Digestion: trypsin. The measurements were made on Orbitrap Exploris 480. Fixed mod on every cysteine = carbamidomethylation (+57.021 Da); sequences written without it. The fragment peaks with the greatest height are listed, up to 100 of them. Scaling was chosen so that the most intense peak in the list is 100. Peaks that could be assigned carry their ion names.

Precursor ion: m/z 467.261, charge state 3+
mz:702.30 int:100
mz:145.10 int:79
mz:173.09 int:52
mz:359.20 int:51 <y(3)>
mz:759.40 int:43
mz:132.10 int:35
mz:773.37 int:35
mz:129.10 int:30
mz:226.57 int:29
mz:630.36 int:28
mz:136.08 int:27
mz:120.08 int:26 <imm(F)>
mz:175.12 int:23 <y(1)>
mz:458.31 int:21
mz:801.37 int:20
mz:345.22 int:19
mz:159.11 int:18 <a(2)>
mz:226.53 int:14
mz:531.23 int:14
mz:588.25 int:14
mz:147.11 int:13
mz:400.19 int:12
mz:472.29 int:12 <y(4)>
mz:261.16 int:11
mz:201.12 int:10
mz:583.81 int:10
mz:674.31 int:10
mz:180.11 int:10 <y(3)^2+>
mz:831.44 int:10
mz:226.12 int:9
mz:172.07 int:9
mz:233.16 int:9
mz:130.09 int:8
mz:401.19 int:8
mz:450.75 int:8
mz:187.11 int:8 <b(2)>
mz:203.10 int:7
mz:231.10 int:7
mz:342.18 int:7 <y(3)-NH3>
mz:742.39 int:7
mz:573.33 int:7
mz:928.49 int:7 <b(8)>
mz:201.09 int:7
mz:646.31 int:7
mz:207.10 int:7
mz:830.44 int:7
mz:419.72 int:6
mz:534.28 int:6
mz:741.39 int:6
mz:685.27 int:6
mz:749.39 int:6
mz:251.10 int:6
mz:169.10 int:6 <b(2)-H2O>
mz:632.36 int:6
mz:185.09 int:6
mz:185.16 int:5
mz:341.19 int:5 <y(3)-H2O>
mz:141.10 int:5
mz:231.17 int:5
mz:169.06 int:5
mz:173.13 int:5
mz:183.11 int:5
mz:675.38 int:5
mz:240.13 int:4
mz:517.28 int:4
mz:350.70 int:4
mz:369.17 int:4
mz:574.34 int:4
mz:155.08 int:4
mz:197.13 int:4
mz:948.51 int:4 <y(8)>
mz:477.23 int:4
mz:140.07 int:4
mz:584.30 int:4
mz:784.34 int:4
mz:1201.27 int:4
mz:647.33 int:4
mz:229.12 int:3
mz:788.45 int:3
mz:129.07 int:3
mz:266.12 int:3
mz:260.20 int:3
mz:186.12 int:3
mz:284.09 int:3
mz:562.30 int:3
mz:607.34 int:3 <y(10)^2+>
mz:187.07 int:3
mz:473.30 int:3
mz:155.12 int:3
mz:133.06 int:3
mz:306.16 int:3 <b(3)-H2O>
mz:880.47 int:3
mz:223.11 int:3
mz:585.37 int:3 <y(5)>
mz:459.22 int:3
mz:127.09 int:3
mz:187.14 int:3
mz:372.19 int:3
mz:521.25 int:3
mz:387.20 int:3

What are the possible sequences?
SVHKEFSLIPSR
Estimated probability: 99%

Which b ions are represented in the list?
b2 and b8.

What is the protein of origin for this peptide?
ATP synthase subunit a (atpB, H9UB91), residues 82 to 93.